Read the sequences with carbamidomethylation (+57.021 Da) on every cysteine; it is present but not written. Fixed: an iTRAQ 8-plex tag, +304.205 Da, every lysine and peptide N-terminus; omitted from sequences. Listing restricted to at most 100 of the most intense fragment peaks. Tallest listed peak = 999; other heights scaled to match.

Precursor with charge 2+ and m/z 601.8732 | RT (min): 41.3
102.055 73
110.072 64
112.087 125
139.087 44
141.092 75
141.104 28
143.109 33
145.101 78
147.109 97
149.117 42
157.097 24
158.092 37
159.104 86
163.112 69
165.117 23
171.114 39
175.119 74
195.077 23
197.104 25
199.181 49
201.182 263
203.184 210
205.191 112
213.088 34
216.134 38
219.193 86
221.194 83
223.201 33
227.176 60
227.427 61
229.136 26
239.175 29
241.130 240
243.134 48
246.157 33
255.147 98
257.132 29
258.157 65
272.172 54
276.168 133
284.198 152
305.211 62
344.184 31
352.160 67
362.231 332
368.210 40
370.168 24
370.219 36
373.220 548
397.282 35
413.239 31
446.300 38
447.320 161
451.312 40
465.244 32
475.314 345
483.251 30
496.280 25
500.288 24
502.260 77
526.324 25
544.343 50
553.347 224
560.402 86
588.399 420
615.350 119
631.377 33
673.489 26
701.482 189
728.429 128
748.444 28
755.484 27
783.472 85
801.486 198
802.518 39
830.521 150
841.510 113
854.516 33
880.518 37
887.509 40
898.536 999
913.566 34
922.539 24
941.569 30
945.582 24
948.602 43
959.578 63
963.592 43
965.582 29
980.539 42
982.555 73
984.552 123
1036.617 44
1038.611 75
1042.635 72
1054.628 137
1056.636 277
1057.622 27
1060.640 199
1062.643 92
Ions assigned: 102.055: imm. E, 112.087: imm. R-NH3, 255.147: y2-NH3, 272.172: y2, 305.211: whole tag, 362.231: b1, 373.220: y3, 447.320: a2, 475.314: b2, 502.260: y4, 544.343: b7^2, 560.402: a3, 588.399: b3, 615.350: y5, 673.489: a4, 701.482: b4, 728.429: y6, 830.521: b5, 841.510: y7, 913.566: b6-H2O
Leading candidate: GLLLETRP (confidence 0.99)
PTMs: only the fixed ones; Calculated monoisotopic mass: 1201.7337 Da; Mass error: -1.6 ppm; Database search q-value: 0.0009; Order not shown by the fragments: none

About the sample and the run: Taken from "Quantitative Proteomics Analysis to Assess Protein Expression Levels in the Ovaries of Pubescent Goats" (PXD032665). The sample derives from Capra hircus. Experimental condition: strain: Anhui white goat; material: ovary; itraq mix: prepubertal and pubertal ovaries. Proteolysis: trypsin. The peptides were measured on Q Exactive HF.